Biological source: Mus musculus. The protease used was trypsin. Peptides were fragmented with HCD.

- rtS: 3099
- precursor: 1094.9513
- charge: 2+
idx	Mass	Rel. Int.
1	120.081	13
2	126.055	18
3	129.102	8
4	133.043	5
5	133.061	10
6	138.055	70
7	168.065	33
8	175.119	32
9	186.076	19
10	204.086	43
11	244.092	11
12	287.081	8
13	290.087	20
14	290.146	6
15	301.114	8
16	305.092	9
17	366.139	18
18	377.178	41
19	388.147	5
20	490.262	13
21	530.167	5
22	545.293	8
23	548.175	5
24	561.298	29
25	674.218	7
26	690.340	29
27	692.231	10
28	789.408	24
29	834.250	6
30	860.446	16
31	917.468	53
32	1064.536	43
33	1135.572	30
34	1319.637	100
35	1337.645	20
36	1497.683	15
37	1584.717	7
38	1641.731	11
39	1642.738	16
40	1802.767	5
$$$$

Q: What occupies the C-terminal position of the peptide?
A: Arginine (R).

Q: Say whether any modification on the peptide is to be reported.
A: Yes. What should be reported: carbamidomethylation on C5, carbamidomethylation on C8 and oxidation on W9.

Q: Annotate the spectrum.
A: 175.119 [y1] | 290.146 [y2] | 377.178 [y3] | 490.262 [y4] | 561.298 [y5] | 690.340 [y6] | 789.408 [y7] | 860.446 [y8] | 917.468 [y9] | 1064.536 [y10] | 1135.572 [y11] | 1337.645 [y12] | 1497.683 [y13] | 1584.717 [y14] | 1641.731 [y15] | 244.092 [b2] | 301.114 [b3] | 388.147 [b4] | 548.175 [b5] | 692.231 [b7] | 1319.637 [y12-H2O] | 530.167 [b5-H2O] | 674.218 [b7-H2O] | 834.250 [b8-H2O] | 287.081 [internal-GSC(cam)-H2O] | 305.092 [internal-GSC(cam)] | 120.081 [immonium F] | 133.043 [immonium C(cam)] | 1642.738 [y15 isotope]

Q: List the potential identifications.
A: DQGSC(cam)GSC(cam)W(ox)AFGAVEAISDR
Chance of being right: 0.90
Other contenders: nothing close

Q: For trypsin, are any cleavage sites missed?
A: None were missed.

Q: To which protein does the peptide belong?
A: Cathepsin B (Ctsb, P10605), residues 101 to 120.

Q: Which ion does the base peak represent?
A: The ion y12-H2O accounts for m/z 1319.637: the last 12 residues (WAFGAVEAISDR), charge 1+ after loss of water.

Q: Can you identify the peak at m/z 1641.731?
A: The peak at m/z 1641.731 comes from y15, that is, the last 15 residues (GSCWAFGAVEAISDR), charge 1+.